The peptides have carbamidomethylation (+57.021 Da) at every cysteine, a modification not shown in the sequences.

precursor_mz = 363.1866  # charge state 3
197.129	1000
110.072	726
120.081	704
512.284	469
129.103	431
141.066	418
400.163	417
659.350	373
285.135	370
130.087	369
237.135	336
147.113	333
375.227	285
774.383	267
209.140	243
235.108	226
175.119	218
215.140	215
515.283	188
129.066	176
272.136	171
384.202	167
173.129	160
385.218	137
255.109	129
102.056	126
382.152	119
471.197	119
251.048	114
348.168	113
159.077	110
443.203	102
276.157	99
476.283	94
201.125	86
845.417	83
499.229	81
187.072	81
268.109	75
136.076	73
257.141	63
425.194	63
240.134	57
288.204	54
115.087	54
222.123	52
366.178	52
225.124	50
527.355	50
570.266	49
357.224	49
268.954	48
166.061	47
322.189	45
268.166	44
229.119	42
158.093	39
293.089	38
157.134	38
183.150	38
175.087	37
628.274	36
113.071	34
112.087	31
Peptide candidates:
  ELADFHVEK (confidence 99%)
PTMs: none
Error: +3.1 ppm
Share of listed intensity explained: 49%
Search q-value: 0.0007
Source protein: Tetratricopeptide repeat protein (FUT82_15070, A0A0B7GWD4)
Protein positions: 331-339
Observed mass: 1086.538 Da
Residues whose order the peaks leave open: E1-L2
Ions assigned:
197.129	1000 <unassigned>
110.072	726 <immonium H>
120.081	704 <immonium F>
512.284	469 <y4>
129.103	431 <y1-H2O>
141.066	418 <unassigned>
400.163	417 <int. DFH>
659.350	373 <y5>
285.135	370 <unassigned>
130.087	369 <y1-NH3>
237.135	336 <unassigned>
147.113	333 <y1>
375.227	285 <y3>
774.383	267 <y6>
209.140	243 <unassigned>
235.108	226 <unassigned>
175.119	218 <unassigned>
215.140	215 <a2>
515.283	188 <unassigned>
129.066	176 <unassigned>
272.136	171 <unassigned>
384.202	167 <int. FHV>
173.129	160 <unassigned>
385.218	137 <unassigned>
255.109	129 <unassigned>
102.056	126 <a1>
382.152	119 <unassigned>
471.197	119 <int. ADFH>
251.048	114 <unassigned>
348.168	113 <int. HVE-H2O>
159.077	110 <unassigned>
443.203	102 <unassigned>
276.157	99 <y2>
476.283	94 <unassigned>
201.125	86 <unassigned>
845.417	83 <y7>
499.229	81 <int. DFHV>
187.072	81 <unassigned>
268.109	75 <unassigned>
136.076	73 <unassigned>
257.141	63 <unassigned>
425.194	63 <unassigned>
240.134	57 <unassigned>
288.204	54 <unassigned>
115.087	54 <unassigned>
222.123	52 <unassigned>
366.178	52 <int. HVE>
225.124	50 <b2-H2O>
527.355	50 <unassigned>
570.266	49 <unassigned>
357.224	49 <unassigned>
268.954	48 <unassigned>
166.061	47 <unassigned>
322.189	45 <unassigned>
268.166	44 <unassigned>
229.119	42 <unassigned>
158.093	39 <unassigned>
293.089	38 <unassigned>
157.134	38 <unassigned>
183.150	38 <unassigned>
175.087	37 <unassigned>
628.274	36 <unassigned>
113.071	34 <unassigned>
112.087	31 <unassigned>

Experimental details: Recorded for this sample: material: cell pellet. Protein cleavage by trypsin. Source instrument: Q Exactive.